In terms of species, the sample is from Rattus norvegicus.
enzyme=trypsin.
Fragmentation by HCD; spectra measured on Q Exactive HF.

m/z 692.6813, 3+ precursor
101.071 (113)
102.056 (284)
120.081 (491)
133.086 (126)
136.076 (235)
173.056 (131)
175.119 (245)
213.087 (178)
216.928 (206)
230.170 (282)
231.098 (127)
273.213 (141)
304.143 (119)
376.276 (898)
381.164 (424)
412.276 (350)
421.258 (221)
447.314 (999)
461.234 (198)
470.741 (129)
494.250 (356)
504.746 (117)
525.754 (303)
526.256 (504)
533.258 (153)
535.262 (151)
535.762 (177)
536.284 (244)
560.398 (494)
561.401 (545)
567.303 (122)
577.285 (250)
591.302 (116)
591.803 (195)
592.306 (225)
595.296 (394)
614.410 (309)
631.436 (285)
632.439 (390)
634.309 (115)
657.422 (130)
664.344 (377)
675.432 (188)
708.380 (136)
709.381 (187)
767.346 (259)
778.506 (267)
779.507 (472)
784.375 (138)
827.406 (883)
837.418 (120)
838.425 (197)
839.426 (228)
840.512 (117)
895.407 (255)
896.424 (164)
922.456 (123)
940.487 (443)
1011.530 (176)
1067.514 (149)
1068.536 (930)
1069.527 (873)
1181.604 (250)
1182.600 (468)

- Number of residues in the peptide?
  Length: 16 residues.

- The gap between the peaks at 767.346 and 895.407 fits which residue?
  A difference of 128.061 is observed; it matches glutamine (Q), residue mass 128.059.

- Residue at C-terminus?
  That is arginine (R).

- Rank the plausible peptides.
  [TMT6plex]-C[Trioxidation]ITGDQLGALYQDFVR (90%)

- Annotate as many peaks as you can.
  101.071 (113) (imm(Q))
102.056 (284) (unassigned)
120.081 (491) (imm(F))
133.086 (126) (unassigned)
136.076 (235) (imm(Y))
173.056 (131) (unassigned)
175.119 (245) (y1)
213.087 (178) (unassigned)
216.928 (206) (unassigned)
230.170 (282) (whole tag)
231.098 (127) (unassigned)
273.213 (141) (unassigned)
304.143 (119) (unassigned)
376.276 (898) (unassigned)
381.164 (424) (b1)
412.276 (350) (unassigned)
421.258 (221) (y3)
447.314 (999) (unassigned)
461.234 (198) (unassigned)
470.741 (129) (unassigned)
494.250 (356) (b2)
504.746 (117) (unassigned)
525.754 (303) (unassigned)
526.256 (504) (unassigned)
533.258 (153) (unassigned)
535.262 (151) (unassigned)
535.762 (177) (unassigned)
536.284 (244) (y4)
560.398 (494) (unassigned)
561.401 (545) (unassigned)
567.303 (122) (a3)
577.285 (250) (b3-H2O)
591.302 (116) (unassigned)
591.803 (195) (unassigned)
592.306 (225) (unassigned)
595.296 (394) (b3)
614.410 (309) (unassigned)
631.436 (285) (unassigned)
632.439 (390) (unassigned)
634.309 (115) (b4-H2O)
657.422 (130) (unassigned)
664.344 (377) (y5)
675.432 (188) (unassigned)
708.380 (136) (unassigned)
709.381 (187) (unassigned)
767.346 (259) (b5)
778.506 (267) (unassigned)
779.507 (472) (unassigned)
784.375 (138) (unassigned)
827.406 (883) (y6)
837.418 (120) (unassigned)
838.425 (197) (unassigned)
839.426 (228) (y15-H2O++)
840.512 (117) (unassigned)
895.407 (255) (b6)
896.424 (164) (unassigned)
922.456 (123) (unassigned)
940.487 (443) (y7)
1011.530 (176) (y8)
1067.514 (149) (unassigned)
1068.536 (930) (y9)
1069.527 (873) (unassigned)
1181.604 (250) (unassigned)
1182.600 (468) (unassigned)